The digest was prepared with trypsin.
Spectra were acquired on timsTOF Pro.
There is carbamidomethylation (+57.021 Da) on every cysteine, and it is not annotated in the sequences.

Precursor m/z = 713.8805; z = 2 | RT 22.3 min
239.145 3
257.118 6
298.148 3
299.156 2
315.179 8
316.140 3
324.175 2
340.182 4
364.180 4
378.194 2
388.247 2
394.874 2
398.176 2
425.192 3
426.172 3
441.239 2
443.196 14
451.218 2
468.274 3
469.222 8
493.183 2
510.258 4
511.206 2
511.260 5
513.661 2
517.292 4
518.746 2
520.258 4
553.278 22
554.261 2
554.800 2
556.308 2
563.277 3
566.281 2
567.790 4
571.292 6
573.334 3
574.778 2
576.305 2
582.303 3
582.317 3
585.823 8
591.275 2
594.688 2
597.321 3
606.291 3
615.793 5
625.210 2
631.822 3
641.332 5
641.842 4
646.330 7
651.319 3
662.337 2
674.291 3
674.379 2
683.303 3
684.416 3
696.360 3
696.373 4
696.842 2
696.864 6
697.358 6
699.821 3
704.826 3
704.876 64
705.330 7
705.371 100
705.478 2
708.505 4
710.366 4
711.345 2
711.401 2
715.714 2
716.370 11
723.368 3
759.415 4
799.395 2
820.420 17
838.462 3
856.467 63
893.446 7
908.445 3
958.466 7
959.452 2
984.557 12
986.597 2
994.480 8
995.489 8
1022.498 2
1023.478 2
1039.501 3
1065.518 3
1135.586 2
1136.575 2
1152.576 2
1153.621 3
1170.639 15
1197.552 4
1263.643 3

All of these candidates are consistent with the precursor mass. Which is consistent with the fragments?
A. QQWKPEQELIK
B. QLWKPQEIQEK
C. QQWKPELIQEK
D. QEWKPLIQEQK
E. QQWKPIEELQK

E; QQWKPIEELQK.

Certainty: 0.99
What each peak is: p-NH3(2+) at 705.371; p-H2O(2+) at 704.876; y7 at 856.467; b4-H2O at 553.278; y9 at 1170.639; b3 at 443.196; y8 at 984.557; y9(2+) at 585.823; internal PIEE at 469.222; internal WK at 315.179; b7-NH3 at 893.446; y5 at 646.330; b4 at 571.292; b2 at 257.118; y10-NH3(2+) at 641.332; internal PIE at 340.182; y6 at 759.415; internal PIEELQ at 710.366; y4 at 517.292; b8(2+) at 520.258; b9-H2O(2+) at 567.790; b10-H2O(2+) at 631.822; y7-H2O at 838.462; b3-NH3 at 426.172; b3-H2O at 425.192; internal PIEEL at 582.303; b5-NH3 at 651.319; b8 at 1039.501; y9-NH3 at 1153.621; internal KPIE at 468.274; y3 at 388.247; b4-NH3 at 554.261